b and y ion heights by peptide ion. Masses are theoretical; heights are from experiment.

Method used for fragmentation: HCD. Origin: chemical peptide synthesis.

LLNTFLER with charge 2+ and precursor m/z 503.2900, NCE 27
779.405 <999> [y6]
227.175 <290> [b2]
665.362 <195> [y5]
564.314 <154> [y4]
892.489 <134> [y7]
417.246 <86> [y3]
341.218 <53> [b3]
175.119 <36> [y1]
304.162 <28> [y2]
446.748 <16> [y7^2]
442.266 <13> [b4]
390.206 <13> [y6^2]
589.334 <5> [b5]
333.184 <2> [y5^2]

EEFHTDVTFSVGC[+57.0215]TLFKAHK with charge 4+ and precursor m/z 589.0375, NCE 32
624.332 <999> [y11^2]
531.282 <879> [y9^2]
580.816 <568> [y10^2]
697.866 <446> [y12^2]
147.113 <250> [y1]
1061.556 <249> [y9]
532.285 <216> [y14^3]
858.363 <216> [b7]
630.372 <210> [y5]
759.294 <182> [b6]
748.390 <161> [y13^2]
284.172 <157> [y2]
483.304 <138> [y4]
355.209 <124> [y3]
743.456 <106> [y6]
959.411 <91> [b8]
502.771 <89> [y8^2]
1004.535 <61> [y8]
543.220 <48> [b4]
422.756 <45> [y7^2]
259.092 <39> [b2]

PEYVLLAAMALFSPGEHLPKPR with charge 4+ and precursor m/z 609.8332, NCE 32
515.793 <999> [y9^2]
632.844 <829> [y11^2]
559.309 <681> [y10^2]
689.385 <476> [y12^2]
724.904 <452> [y13^2]
497.319 <360> [y4]
857.477 <333> [b8]
610.404 <274> [y5]
786.440 <226> [b7]
715.403 <224> [b6]
602.318 <210> [b5]
790.424 <131> [y14^2]
1030.579 <121> [y9]
489.234 <121> [b4]
390.166 <103> [b3]
272.172 <81> [y2]
747.462 <75> [y6]
227.103 <63> [b2]
467.267 <60> [y8^2]
1059.554 <60> [b10]
825.943 <56> [y15^2]
1117.611 <54> [y10]
988.517 <52> [b9]
344.198 <47> [y9^3]
374.235 <31> [y6^2]
933.526 <29> [y8]
175.119 <27> [y1]
861.461 <22> [y16^2]
1264.680 <20> [y11]
400.267 <19> [y3]
876.505 <14> [y7]
527.285 <14> [y14^3]
438.756 <13> [y7^2]
459.926 <13> [y12^3]
249.163 <11> [y4^2]
373.209 <10> [y10^3]
422.231 <10> [y11^3]
737.410 <6> [y20^3]
722.387 <6> [b20^3]
305.705 <5> [y5^2]

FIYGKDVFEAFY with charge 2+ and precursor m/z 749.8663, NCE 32
329.150 <999> [y2]
182.081 <752> [y1]
261.160 <658> [b2]
1170.583 <512> [b10]
823.435 <382> [b7]
1099.546 <282> [b9]
970.503 <224> [b8]
724.366 <207> [b6]
1238.573 <179> [y10]
676.332 <166> [y11^2]
550.277 <95> [b9^2]
609.340 <81> [b5]
1075.510 <74> [y9]
424.223 <73> [b3]
481.245 <51> [b4]
1317.651 <39> [b11]
775.366 <32> [y6]

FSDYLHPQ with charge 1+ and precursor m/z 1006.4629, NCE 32
763.341 <999> [b6]
244.129 <572> [y2]
381.188 <338> [y3]
513.198 <278> [b4]
350.135 <265> [b3]
626.282 <260> [b5]
147.076 <78> [y1]
657.336 <72> [y5]
860.394 <53> [b7]
494.272 <51> [y4]

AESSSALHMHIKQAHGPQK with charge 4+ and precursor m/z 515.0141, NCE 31
619.656 <999> [y17^3]
201.087 <417> [b2]
561.635 <251> [y15^3]
706.372 <240> [y12^2]
590.646 <238> [y16^3]
841.949 <237> [y15^2]
762.914 <153> [y13^2]
798.433 <138> [y14^2]
637.843 <137> [y11^2]
429.246 <119> [y4]
532.624 <95> [y14^3]
765.400 <79> [y7]
147.113 <71> [y1]
572.323 <70> [y10^2]
893.495 <63> [y8]
447.251 <59> [y8^2]
885.465 <57> [y16^2]
508.945 <57> [y13^3]
566.305 <57> [y5]
471.251 <56> [y12^3]
503.793 <56> [y9^2]
637.342 <56> [y6]
662.671 <53> [y18^3]
372.224 <36> [y3]
288.119 <31> [b3]
1143.638 <22> [y10]
1006.579 <18> [y9]
928.981 <9> [y17^2]
383.204 <8> [y7^2]
283.656 <7> [y5^2]
1274.679 <7> [y11]
425.564 <6> [y11^3]

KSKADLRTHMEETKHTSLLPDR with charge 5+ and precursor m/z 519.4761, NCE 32
387.199 <999> [y3]
175.119 <587> [y1]
519.596 <384> [y13^3]
530.293 <364> [b5]
649.338 <223> [b11^2]
500.283 <222> [y4]
700.399 <168> [y6]
194.103 <166> [y3^2]
613.367 <119> [y5]
713.859 <101> [b12^2]
469.756 <89> [y8^2]
801.446 <89> [y7]
216.134 <71> [b2]
290.146 <69> [y2]
648.849 <59> [y11^2]
698.697 <57> [b18^3]
764.383 <56> [b13^2]
433.228 <44> [b11^3]
476.242 <32> [b12^3]

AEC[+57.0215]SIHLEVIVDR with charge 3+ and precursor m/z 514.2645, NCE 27
670.853 <999> [y11^2]
201.087 <158> [b2]
590.838 <151> [y10^2]
490.780 <145> [y8^2]
843.493 <102> [y7]
735.375 <98> [y12^2]
730.409 <92> [y6]
389.214 <73> [y3]
502.298 <70> [y4]
980.552 <62> [y8]
601.367 <61> [y5]
547.322 <58> [y9^2]
175.119 <48> [y1]
361.118 <20> [b3]
251.653 <18> [y4^2]
349.650 <11> [b6^2]
290.146 <11> [y2]
698.293 <9> [b6]
1039.488 <9> [b9]
470.713 <8> [b8^2]
940.419 <8> [b8]
1093.636 <8> [y9]

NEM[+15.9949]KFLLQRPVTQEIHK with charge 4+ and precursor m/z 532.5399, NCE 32
674.888 <999> [y11^2]
618.346 <690> [y10^2]
731.430 <386> [y12^2]
804.965 <310> [y13^2]
628.689 <267> [y15^3]
284.172 <265> [y2]
147.113 <257> [y1]
654.357 <214> [y5]
526.298 <213> [y4]
397.256 <145> [y3]
554.317 <140> [y9^2]
666.292 <114> [b5]
637.340 <99> [b10^2]
244.093 <99> [b2]
779.376 <95> [b6]
519.223 <75> [b4]
579.677 <67> [y14^3]
450.261 <65> [y11^3]
737.398 <60> [b12^2]
671.703 <58> [y16^3]
536.979 <56> [y13^3]
755.405 <54> [y6]
391.128 <52> [b3]
951.526 <52> [y8]
686.874 <46> [b11^2]
865.948 <35> [b14^2]
869.012 <33> [y14^2]
588.813 <31> [b9^2]
378.206 <29> [y6^2]
487.956 <28> [y12^3]
801.427 <28> [b13^2]
412.567 <25> [y10^3]
390.191 <21> [b6^2]
661.016 <20> [b16^3]
446.733 <19> [b7^2]
333.649 <16> [b5^2]
327.682 <15> [y5^2]
458.252 <12> [b11^3]
615.329 <12> [b15^3]
476.267 <12> [y8^2]
392.878 <11> [b9^3]

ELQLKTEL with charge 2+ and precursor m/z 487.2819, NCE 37
132.102 <999> [y1]
490.287 <956> [y4]
243.134 <708> [b2]
603.371 <337> [y5]
357.213 <310> [b6^2]
362.192 <237> [y3]
713.419 <237> [b6]
371.193 <182> [b3]
261.145 <71> [y2]
731.430 <68> [y6]
484.277 <17> [b4]
842.462 <12> [b7]
844.514 <7> [y7]

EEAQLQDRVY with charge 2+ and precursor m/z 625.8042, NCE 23
793.420 <999> [y6]
680.336 <966> [y5]
552.278 <577> [y4]
992.516 <503> [y8]
535.267 <399> [b9^2]
182.081 <337> [y1]
259.092 <319> [b2]
921.479 <303> [y7]
485.733 <238> [b8^2]
496.762 <226> [y8^2]
458.188 <170> [b4]
571.272 <169> [b5]
437.251 <162> [y3]
281.150 <143> [y2]
970.459 <137> [b8]
1069.527 <121> [b9]
461.243 <121> [y7^2]
330.130 <116> [b3]
699.331 <53> [b6]
814.358 <38> [b7]
561.283 <37> [y9^2]

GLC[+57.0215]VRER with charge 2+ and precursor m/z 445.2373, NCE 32
175.119 <999> [y1]
715.356 <398> [b6]
171.113 <226> [b2]
331.143 <194> [b3]
586.313 <164> [b5]
304.162 <155> [y2]
416.727 <116> [y6^2]
559.331 <73> [y4]
280.169 <63> [y4^2]
460.263 <41> [y3]
430.212 <19> [b4]

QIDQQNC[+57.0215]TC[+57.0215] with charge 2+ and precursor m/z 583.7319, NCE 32
179.048 <999> [y1]
280.096 <584> [y2]
357.177 <119> [b3]
440.127 <94> [y3]
242.150 <84> [b2]

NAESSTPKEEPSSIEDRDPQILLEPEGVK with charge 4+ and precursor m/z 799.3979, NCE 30
529.298 <999> [y5]
869.455 <748> [y15^2]
771.425 <627> [y7]
884.509 <457> [y8]
658.341 <390> [y6]
1099.496 <355> [b20^2]
186.087 <349> [b2]
1003.835 <340> [y27^3]
1061.555 <253> [y19^2]
315.130 <217> [b3]
147.113 <208> [y1]
303.203 <206> [y3]
969.513 <198> [y17^2]
869.117 <191> [y23^3]
804.933 <150> [y14^2]
1156.038 <144> [b21^2]
1013.029 <143> [y18^2]
960.821 <140> [y26^3]
747.420 <125> [y13^2]
997.593 <118> [y9]
1222.704 <110> [y11]
925.997 <85> [y16^2]
986.940 <81> [b18^2]
1073.475 <79> [b10]
1212.580 <74> [b22^2]
402.162 <72> [b4]
1190.598 <69> [y21^2]
708.039 <62> [y19^3]
931.810 <61> [y25^3]
432.245 <57> [y4]
1126.076 <55> [y20^2]
1027.514 <53> [y28^3]
1035.467 <52> [b19^2]
1303.171 <50> [y23^2]
246.181 <45> [y2]
902.799 <45> [y24^3]
442.758 <31> [y8^2]